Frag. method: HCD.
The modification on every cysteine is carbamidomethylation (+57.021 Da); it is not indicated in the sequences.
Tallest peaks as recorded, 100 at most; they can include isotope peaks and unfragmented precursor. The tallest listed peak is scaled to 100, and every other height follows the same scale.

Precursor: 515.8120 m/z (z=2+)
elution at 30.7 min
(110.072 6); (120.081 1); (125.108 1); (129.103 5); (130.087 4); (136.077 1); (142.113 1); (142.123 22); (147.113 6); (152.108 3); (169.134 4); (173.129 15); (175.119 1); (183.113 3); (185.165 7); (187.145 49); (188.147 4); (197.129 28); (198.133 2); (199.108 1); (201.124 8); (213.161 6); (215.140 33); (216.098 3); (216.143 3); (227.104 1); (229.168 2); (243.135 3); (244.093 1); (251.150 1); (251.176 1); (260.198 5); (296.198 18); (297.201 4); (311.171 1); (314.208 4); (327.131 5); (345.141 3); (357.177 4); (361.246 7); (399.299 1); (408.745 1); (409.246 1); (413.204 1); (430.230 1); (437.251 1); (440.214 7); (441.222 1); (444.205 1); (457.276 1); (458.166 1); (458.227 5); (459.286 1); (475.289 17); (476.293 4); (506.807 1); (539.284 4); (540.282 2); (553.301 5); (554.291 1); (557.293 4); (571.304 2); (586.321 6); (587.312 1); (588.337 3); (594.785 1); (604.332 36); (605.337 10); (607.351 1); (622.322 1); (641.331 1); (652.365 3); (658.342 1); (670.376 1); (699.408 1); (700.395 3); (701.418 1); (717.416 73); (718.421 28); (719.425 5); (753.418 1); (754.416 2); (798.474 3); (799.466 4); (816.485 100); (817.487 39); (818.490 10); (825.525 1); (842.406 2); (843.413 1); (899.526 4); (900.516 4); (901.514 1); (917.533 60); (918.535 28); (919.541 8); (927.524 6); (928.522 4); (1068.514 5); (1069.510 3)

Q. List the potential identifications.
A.
  ITVLENTIK (prob. 99%)

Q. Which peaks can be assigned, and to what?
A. 816.49 y7; 717.42 y6; 917.53 y8; 187.15 a2; 817.49 y7 iso1; 604.33 y5; 215.14 b2; 718.42 y6 iso1; 918.54 y8 iso1; 197.13 b2-H2O; 296.20 b3-H2O; 475.29 y4; 173.13 TV-CO internal; 605.34 y5 iso1; 818.49 y7 iso2; 919.54 y8 iso2; 201.12 TV internal; 361.25 y3; 185.17 VL-CO internal; 213.16 VL internal; 586.32 y5-H2O; 147.11 y1; 719.43 y6 iso2; 260.20 y2; 129.10 y1-H2O; 327.13 ENT-H2O internal; 458.23 LENT internal; 188.15 a2 iso1; 799.47 y7-NH3; 314.21 b3; 297.20 b3-H2O iso1; 899.53 y8-H2O; 357.18 LEN internal; 476.29 y4 iso1; 130.09 y1-NH3; 216.10 NT internal; 798.47 y7-H2O; 216.14 b2 iso1; 652.37 b6-H2O; 700.40 y6-NH3; 243.14 LE internal; 345.14 ENT internal; 183.11 TV-H2O internal; 198.13 b2-H2O iso1; 753.42 b7-H2O; 699.41 y6-H2O; 506.81 precursor-H2O++; 670.38 b6; 408.75 y7++; 244.09 EN internal; 457.28 y4-H2O

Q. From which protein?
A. Coiled-coil domain-containing protein 92 (CCDC92, Q53HC0), residues 116 to 124.

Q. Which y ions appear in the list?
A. y1, y2, y3, y4, y5, y6, y7 and y8.